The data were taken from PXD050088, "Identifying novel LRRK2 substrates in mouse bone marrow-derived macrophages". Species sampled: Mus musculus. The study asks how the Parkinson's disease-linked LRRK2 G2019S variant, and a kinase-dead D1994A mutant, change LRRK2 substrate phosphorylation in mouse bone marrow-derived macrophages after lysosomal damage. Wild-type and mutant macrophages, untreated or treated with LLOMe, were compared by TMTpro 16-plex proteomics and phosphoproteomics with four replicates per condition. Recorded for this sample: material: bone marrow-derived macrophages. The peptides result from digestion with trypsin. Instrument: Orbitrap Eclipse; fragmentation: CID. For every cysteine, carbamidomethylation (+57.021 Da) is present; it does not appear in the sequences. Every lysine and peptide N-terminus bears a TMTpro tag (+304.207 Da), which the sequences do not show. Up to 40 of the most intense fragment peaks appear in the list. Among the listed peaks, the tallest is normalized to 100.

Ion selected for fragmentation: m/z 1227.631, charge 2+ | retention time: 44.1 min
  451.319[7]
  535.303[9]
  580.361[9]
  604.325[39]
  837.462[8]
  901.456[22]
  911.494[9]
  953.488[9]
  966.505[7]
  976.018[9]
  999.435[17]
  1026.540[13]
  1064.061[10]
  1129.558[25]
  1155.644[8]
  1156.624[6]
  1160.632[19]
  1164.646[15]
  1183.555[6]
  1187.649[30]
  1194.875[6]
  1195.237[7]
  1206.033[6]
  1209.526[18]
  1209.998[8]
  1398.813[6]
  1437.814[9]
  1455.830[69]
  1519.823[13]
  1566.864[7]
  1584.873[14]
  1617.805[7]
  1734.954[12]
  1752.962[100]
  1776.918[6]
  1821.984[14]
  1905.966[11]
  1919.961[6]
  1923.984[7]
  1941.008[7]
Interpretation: TES(+79.97)PAEGKEQEEK (prob. 0.99)
Chemical formula: C83[13C]21H172N19[15N]6O39P; Calculated mass: 2453.2509 Da; Share of listed intensity explained: 69%; Bonds covered: 9 of 12; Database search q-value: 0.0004; Measured neutral mass: 2453.247 Da
Fragment assignments: 1752.962 is y10 | 1455.830 is y7 | 604.325 is b3-H3PO4 | 901.456 is b6-H3PO4 | 999.435 is b6 | 1584.873 is y8 | 1821.984 is y11-H3PO4 | 1519.823 is b9-H3PO4 | 1734.954 is y10-H2O | 1905.966 is b12-H3PO4 | 580.361 is y2 | 976.018 is y12-H3PO4^2+ | 535.303 is b2 | 911.494 is y11-H3PO4^2+ | 953.488 is b12-H3PO4^2+ | 1437.814 is y7-H2O | 837.462 is y4 | 966.505 is y5 | 1566.864 is y8-H2O | 1617.805 is b9 | 451.319 is y1 | 1776.918 is b11-H3PO4 | 1398.813 is y6 | 1919.961 is y11